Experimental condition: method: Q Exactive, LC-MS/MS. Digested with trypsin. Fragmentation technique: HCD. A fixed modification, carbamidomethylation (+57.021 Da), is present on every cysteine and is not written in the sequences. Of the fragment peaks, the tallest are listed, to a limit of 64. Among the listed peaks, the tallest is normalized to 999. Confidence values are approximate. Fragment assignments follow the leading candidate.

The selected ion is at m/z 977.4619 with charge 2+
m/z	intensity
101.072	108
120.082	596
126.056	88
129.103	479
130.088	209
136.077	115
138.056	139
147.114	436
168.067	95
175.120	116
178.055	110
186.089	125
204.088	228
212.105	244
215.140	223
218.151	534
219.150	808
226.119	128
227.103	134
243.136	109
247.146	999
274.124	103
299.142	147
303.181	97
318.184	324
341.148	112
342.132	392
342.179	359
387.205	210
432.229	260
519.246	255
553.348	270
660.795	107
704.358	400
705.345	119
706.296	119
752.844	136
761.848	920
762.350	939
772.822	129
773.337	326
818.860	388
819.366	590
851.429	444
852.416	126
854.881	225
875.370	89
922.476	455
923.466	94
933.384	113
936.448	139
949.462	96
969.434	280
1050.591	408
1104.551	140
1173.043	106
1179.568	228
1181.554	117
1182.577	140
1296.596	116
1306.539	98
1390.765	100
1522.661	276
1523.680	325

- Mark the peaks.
  m/z 147.11: y1 +K
m/z 218.15: y2 +A
m/z 519.25: y5 +GEN[Deamidated]
m/z 704.36: y7 +GK
m/z 851.43: y8 +F
m/z 922.48: y9 +A
m/z 1181.55: y11 +CV
m/z 1296.60: y12 +D
m/z 1522.66: y14 +PE
m/z 761.85: y14++
m/z 818.86: y15++ +N
m/z 247.15: b2 +VF
m/z 318.18: b3 +A
m/z 432.23: b4 +N
m/z 773.34: b7 +PED
m/z 933.38: b8 +C
m/z 129.10: y1-H2O
m/z 130.09: y1-NH3
m/z 752.84: y14-H2O++
m/z 219.15: a2
m/z 186.09: internal AN
m/z 212.11: internal NP
m/z 227.10: internal PE
m/z 341.15: internal NPE
m/z 342.13: internal PED
m/z 120.08: immonium F
m/z 762.35: y14++ isotope
m/z 819.37: y15++ isotope

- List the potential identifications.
  VFANPEDCVAFGKGEN[Deamidated]AK (high)

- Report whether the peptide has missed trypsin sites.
  1 missed: after K13.

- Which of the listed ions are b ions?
  b2, b3, b4, b7 and b8.